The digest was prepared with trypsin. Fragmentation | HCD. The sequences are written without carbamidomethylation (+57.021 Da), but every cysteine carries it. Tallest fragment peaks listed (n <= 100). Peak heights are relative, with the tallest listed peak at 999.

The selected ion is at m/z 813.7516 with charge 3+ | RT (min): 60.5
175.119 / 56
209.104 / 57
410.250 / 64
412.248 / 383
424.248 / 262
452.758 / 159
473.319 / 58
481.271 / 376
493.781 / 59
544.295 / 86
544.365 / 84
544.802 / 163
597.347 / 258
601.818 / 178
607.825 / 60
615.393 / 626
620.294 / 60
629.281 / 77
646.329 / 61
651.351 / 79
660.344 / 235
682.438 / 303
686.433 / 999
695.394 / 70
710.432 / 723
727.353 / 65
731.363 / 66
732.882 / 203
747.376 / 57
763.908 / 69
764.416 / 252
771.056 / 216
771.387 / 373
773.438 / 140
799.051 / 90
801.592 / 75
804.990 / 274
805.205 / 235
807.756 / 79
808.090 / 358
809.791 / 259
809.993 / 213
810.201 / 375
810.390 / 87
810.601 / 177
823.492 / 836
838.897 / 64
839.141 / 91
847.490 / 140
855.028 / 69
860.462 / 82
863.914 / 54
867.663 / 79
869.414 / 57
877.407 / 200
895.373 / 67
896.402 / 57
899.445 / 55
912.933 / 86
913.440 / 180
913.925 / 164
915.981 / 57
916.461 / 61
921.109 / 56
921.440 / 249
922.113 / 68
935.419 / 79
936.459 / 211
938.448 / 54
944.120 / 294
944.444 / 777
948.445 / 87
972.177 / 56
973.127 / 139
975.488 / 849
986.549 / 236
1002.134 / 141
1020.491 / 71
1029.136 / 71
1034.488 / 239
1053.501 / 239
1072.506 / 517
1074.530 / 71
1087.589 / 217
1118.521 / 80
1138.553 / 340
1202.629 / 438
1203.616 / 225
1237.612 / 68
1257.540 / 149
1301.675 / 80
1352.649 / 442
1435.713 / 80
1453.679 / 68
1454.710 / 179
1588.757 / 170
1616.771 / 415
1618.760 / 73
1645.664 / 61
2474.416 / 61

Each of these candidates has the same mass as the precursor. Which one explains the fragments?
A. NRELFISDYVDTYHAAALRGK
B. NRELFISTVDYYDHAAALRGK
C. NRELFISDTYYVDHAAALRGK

Option A. Looking at matched b and y ions, we get 28 for A, 13 for B and 16 for C.

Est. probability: 99%
Ion assignments:
473.319 → y4
544.365 → y5 +A
615.393 → y6 +A
686.433 → y7 +A
823.492 → y8 +H
412.248 → y8^2
986.549 → y9 +Y
493.781 → y9^2
1087.589 → y10 +T
544.295 → y10^2
1202.629 → y11 +D
601.818 → y11^2
1301.675 → y12 +V
651.351 → y12^2
732.882 → y13^2 +Y
660.344 → b5
773.438 → b6 +I
860.462 → b7 +S
975.488 → b8 +D
1138.553 → b9 +Y
1237.612 → b10 +V
1352.649 → b11 +D
1453.679 → b12 +T
727.353 → b12^2
1616.771 → b13 +Y
877.407 → b14^2 +H
912.933 → b15^2 +A
948.445 → b16^2 +A
1588.757 → a13
807.756 → parent-H2O^3
808.090 → parent-NH3^3
209.104 → internal-HA
913.440 → b15^2 M+1